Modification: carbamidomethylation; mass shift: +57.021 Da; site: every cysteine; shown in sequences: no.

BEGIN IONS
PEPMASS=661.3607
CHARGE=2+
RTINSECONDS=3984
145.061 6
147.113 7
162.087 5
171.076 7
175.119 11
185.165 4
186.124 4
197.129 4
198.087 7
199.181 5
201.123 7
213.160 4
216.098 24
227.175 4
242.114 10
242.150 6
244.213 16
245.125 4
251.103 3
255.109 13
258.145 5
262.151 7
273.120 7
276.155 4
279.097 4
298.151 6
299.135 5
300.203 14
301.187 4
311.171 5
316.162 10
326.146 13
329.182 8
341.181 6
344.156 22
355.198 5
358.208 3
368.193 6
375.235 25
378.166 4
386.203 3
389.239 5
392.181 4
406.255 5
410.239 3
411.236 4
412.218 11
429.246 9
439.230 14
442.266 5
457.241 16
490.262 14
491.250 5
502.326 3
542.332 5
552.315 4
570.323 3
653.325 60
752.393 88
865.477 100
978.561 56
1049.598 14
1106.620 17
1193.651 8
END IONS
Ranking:
1. GASGALLVYDISR [confident, 99%]
Mods: none; Calculated monoisotopic mass: 1320.7038 Da; Share of listed intensity explained: 80%; Bonds covered: 11 of 12; From protein: Rab family GTPase (EHI_067850, A0A8U0WPX5); Protein positions: 126-138; Taxon: Entamoeba histolytica; Precursor neutral mass: 1320.707 Da; Order taken from the database: G1-A2
Explained peaks: 145.061 (internal SG); 175.119 (y1); 185.165 (internal LV-CO); 198.087 (b3-H2O); 199.181 (internal LL-CO); 201.123 (internal IS); 213.160 (internal LV); 216.098 (b3); 227.175 (internal LL); 242.150 (internal GAL); 245.125 (y2-NH3); 251.103 (internal YD-CO); 255.109 (b4-H2O); 262.151 (y2); 273.120 (b4); 279.097 (internal YD); 316.162 (a5); 326.146 (b5-H2O); 329.182 (internal SGAL); 344.156 (b5); 358.208 (y3-NH3); 375.235 (y3); 378.166 (internal VYD); 392.181 (internal YDI); 429.246 (a6); 439.230 (b6-H2O); 457.241 (b6); 490.262 (y4); 491.250 (internal LVYD); 542.332 (a7); 552.315 (b7-H2O); 570.323 (b7); 653.325 (y5); 752.393 (y6); 865.477 (y7); 978.561 (y8); 1049.598 (y9); 1106.620 (y10); 1193.651 (y11)

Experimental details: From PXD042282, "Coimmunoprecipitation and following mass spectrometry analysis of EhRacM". This sample is of Entamoeba histolytica HM-1:IMSS origin. Recorded for this sample: strain: HM-1:IMSS; material: trophozoites; genotype: empty vector (pEhEx-HA mock); treatment: DSP crosslinking; medium: BIS medium; extract: anti-HA co-immunoprecipitation eluate. Protein cleavage by trypsin. Note that the instrument was Orbitrap Fusion Lumos.